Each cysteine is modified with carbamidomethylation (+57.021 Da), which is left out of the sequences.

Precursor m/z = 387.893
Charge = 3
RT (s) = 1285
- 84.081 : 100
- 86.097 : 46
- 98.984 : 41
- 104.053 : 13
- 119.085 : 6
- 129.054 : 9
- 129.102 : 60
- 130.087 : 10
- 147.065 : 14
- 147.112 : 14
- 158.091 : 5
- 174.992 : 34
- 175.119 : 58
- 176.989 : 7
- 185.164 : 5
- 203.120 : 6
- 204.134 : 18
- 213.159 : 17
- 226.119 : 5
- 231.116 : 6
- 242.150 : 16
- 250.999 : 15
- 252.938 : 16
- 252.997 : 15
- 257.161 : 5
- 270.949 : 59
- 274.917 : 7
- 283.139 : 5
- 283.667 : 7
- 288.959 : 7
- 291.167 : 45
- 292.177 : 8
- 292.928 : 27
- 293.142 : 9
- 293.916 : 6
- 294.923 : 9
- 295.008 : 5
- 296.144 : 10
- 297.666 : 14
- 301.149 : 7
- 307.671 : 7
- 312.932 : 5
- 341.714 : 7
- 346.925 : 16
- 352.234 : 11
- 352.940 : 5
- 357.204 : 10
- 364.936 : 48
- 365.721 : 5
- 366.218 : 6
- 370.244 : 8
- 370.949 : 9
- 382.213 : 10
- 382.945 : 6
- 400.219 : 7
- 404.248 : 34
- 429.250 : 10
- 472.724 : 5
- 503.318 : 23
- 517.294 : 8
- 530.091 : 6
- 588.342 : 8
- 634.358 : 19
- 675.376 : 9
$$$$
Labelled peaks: 147.112 y1, 204.134 y2, 291.167 y3, 404.248 y4, 503.318 y5, 634.358 y6, 517.294 y10^2, 301.149 b3, 429.250 b4, 129.102 y1-H2O, 130.087 y1-NH3, 283.139 b3-H2O, 382.213 prec-NH3^3, 400.219 int GDKV, 84.081 immonium K-NH3, 86.097 immonium L/I, 104.053 immonium M
Candidate: KGDKVMVISGK [99%]
Chemical formula: C50H92N14O15S; Monoisotopic mass: 1160.6587 Da; Explained intensity: 41%; Backbone bonds with an ion: 9 of 10; Species: Bacillus atrophaeus; Stretches of unproven order: G2-D3

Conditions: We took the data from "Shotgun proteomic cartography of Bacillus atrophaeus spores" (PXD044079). The sample comes from Bacillus atrophaeus ATCC 9372. Sample details: strain: ATCC 9372; material: spores; extract: SDS-PAGE single band, trypsin digest. Enzyme used for proteolysis: trypsin. The data come from Q Exactive HF.